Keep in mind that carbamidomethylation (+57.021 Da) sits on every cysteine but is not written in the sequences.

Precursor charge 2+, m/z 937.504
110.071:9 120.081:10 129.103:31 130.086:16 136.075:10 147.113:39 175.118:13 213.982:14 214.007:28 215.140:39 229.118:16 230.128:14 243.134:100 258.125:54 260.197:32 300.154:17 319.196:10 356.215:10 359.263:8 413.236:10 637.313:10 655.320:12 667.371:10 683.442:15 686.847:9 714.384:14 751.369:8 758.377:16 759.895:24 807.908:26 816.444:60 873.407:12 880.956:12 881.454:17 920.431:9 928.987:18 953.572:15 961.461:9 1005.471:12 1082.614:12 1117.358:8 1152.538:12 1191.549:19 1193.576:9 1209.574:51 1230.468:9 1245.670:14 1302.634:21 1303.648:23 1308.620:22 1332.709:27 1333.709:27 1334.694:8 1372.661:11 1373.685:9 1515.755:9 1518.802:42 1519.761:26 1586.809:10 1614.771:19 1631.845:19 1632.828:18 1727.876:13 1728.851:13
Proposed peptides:
  IEIGQ[Deamidated]SYENRPLNVLK [probable, 95%]
Formula: C83H136N22O27
Explained intensity: 59%
Bonds covered: 12 of 15
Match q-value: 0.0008
Protein match: Carboxypeptidase A1 (cpa1, Q4VBJ2)
Residues: 146-161
Species: Danio rerio
Residues whose order the peaks leave open: N9-R10, P11-N13
Peak identities:
110.071 9 ?
120.081 10 ?
129.103 31 y(1)-H2O
130.086 16 y(1)-NH3
136.075 10 imm Y
147.113 39 y(1)
175.118 13 ?
213.982 14 ?
214.007 28 ?
215.140 39 a(2)
229.118 16 ?
230.128 14 ?
243.134 100 b(2)
258.125 54 ?
260.197 32 y(2)
300.154 17 int. EIG
319.196 10 ?
356.215 10 b(3)
359.263 8 y(3)
413.236 10 b(4)
637.313 10 ?
655.320 12 ?
667.371 10 ?
683.442 15 y(6)
686.847 9 ?
714.384 14 ?
751.369 8 y(13)-NH3++
758.377 16 b(13)++
759.895 24 y(13)++
807.908 26 b(14)++
816.444 60 y(14)++
873.407 12 ?
880.956 12 y(15)++
881.454 17 y(15)++ M+1
920.431 9 ?
928.987 18 p-NH3++
953.572 15 y(8)
961.461 9 ?
1005.471 12 ?
1082.614 12 y(9)
1117.358 8 ?
1152.538 12 ?
1191.549 19 b(10)
1193.576 9 ?
1209.574 51 ?
1230.468 9 ?
1245.670 14 y(10)
1302.634 21 ?
1303.648 23 ?
1308.620 22 ?
1332.709 27 y(11)
1333.709 27 y(11) M+1
1334.694 8 ?
1372.661 11 ?
1373.685 9 ?
1515.755 9 b(13)
1518.802 42 y(13)
1519.761 26 ?
1586.809 10 a(14)
1614.771 19 b(14)
1631.845 19 y(14)
1632.828 18 ?
1727.876 13 b(15)
1728.851 13 ?

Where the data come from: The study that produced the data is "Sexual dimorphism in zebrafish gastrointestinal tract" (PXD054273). The material is from Danio rerio. Recorded for this sample: material: gastrointestinal tract. The protease here was trypsin. Fragmentation: HCD; instrument: Q Exactive HF.